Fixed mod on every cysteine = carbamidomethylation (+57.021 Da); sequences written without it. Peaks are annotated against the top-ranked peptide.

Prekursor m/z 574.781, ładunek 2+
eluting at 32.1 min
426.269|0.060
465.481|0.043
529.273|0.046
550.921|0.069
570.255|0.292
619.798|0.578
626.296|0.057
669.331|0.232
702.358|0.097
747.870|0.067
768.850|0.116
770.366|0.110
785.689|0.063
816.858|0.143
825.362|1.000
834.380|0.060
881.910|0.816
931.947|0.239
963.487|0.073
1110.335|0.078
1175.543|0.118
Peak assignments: no assignments
Putative IDs: not identified
Precursor neutral mass: 1147.547 Da

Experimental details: Sample organism: Arabidopsis thaliana. The proteins were cleaved with trypsin. MS/MS acquired on Q Exactive.